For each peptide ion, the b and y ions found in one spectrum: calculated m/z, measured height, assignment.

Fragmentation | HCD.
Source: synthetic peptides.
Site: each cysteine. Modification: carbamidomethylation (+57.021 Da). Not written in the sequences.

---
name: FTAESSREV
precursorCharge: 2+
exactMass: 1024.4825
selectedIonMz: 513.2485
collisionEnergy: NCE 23
mass_to_charge: [118.086,247.129,249.123,320.160,353.672,389.190,390.188,403.230,439.714,449.203,454.709,490.262,536.235,577.294,623.267,706.337,777.374,779.368,878.421,908.411]
ab: [1,1,43,2,1,4,1,2,7,8,5,9,2,31,1,28,100,2,16,2]
assignment: ["y1","y2","b2","b3","y6++","y7++","b7++","y3","y8++","b4","b8++","y4","b5","y5","b6","y6","y7","b7","y8","b8"]

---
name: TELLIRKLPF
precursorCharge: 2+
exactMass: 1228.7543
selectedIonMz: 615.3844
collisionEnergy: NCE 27
mass_to_charge: [166.086,231.098,263.139,344.182,376.223,427.777,443.797,457.266,484.319,500.339,504.318,532.845,564.861,660.419,726.451,773.503,854.546,886.587,967.630,999.671,1128.714]
ab: [3,23,100,14,7,1,3,4,16,26,2,8,7,8,3,17,15,19,93,20,1]
assignment: ["y1","b2","y2","b3","y3","b7++","y7++","b4","b8++","y8++","y4","b9++","y9++","y5","b6","y6","b7","y7","b8","y8","y9"]

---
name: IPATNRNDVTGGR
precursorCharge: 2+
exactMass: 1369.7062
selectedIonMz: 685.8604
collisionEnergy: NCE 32
mass_to_charge: [175.119,211.144,282.181,289.162,383.229,390.210,489.278,494.750,545.273,580.792,598.805,604.305,629.318,718.348,767.416,882.443,981.511,1082.559,1196.602]
ab: [18,8,4,4,2,10,100,4,3,11,4,8,36,14,2,91,7,3,13]
assignment: ["y1","b2","b3","y3","b4","y4","y5","y9++","y10++","y11++","b12++","y6","y12++","y7","b7","b8","b9","b10","b12"]

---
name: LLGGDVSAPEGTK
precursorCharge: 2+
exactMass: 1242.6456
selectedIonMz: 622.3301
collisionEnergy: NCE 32
mass_to_charge: [147.113,227.175,248.160,305.182,456.245,531.277,602.314,689.346,788.415,960.463,1017.485,1130.569]
ab: [23,27,8,12,9,60,17,46,19,14,100,10]
assignment: ["y1","b2","y2","y3","b5","y5","y6","y7","y8","y10","y11","y12"]

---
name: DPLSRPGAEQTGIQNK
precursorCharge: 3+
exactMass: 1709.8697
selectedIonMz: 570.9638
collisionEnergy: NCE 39
mass_to_charge: [131.081,147.113,213.087,261.156,326.171,389.214,502.298,559.320,569.304,660.367,693.360,723.378,749.902,794.416,923.458,1142.580]
ab: [6,100,44,53,12,17,7,31,9,26,33,6,21,6,18,7]
assignment: ["y2++","y1","b2","y2","b3","y3","y4","y5","b5","y6","y13++","b7","y14++","b8","b9","y11"]

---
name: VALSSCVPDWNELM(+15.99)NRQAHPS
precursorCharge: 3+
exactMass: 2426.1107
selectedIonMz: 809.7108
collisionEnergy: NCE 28
mass_to_charge: [171.113,203.103,284.197,340.162,371.229,411.199,458.261,618.292,656.807,695.358,717.360,749.846,807.360,809.401,855.886,905.420,956.437,985.436,1028.952,1069.521,1072.468,1129.010,1198.563,1710.765]
ab: [62,44,17,13,7,2,2,5,3,1,2,21,4,23,100,16,1,11,20,3,24,8,3,6]
assignment: ["b2","y2","b3","y3","b4","y4","b5","b6","y11++","y6","b7","y12++","y13++","y7","y14++","y15++","y8","y16++","y17++","y9","y18++","y19++","y10","y14"]

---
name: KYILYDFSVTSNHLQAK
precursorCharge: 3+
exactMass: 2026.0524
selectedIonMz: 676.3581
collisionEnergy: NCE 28
mass_to_charge: [147.113,218.150,292.166,298.679,346.208,355.701,399.217,405.250,449.741,459.293,499.275,515.766,518.334,542.791,596.352,615.824,616.325,673.839,681.397,710.394,755.370,784.891,796.424,797.426,811.912,841.433,868.454,898.474,905.462,940.981,943.492,949.986,997.543,1030.524,1084.575,1129.593,1231.643,1346.670,1509.733,1622.817]
ab: [19,22,19,5,14,3,14,22,27,18,10,3,20,11,15,5,18,17,9,19,40,9,31,57,37,6,39,100,8,8,19,32,30,27,32,10,12,15,11,4]
assignment: ["y1","y2","b2","y5++","y3","y6++","y7++","b3","y8++","y4","y9++","b8++","b4","y10++","y5","b10++","y11++","y12++","b5","y6","y13++","b13++","b6","y7","y14++","b14++","y15++","y8","b15++","b16++","b7","y16++","y9","b8","y10","b9","y11","y12","y13","y14"]

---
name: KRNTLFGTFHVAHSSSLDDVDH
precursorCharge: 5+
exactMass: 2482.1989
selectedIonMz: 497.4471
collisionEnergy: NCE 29
mass_to_charge: [156.077,243.103,250.651,271.104,300.617,307.193,357.159,370.172,380.727,400.675,401.552,444.191,459.761,485.199,503.941,532.951,533.296,561.962,575.261,590.973,591.755,600.226,601.825,613.378,624.283,641.289,651.359,667.010,686.878,705.352,709.818,713.310,755.407,800.342,862.387,887.374]
ab: [95,3,2,46,4,12,8,22,3,3,4,2,7,46,27,17,21,17,12,26,4,100,13,3,21,10,6,7,14,16,5,15,5,17,4,5]
assignment: ["y1","y4++","b4++","y2","y5++","b5++","y6++","y3","b6++","y7++","b10+++","y8++","b8++","y4","b13+++","b14+++","b9++","b15+++","y16+++","b16+++","y11++","y5","b10++","b5","y17+++","y12++","b11++","b18+++","b12++","b19+++","y13++","y6","b13++","y7","y16++","y8"]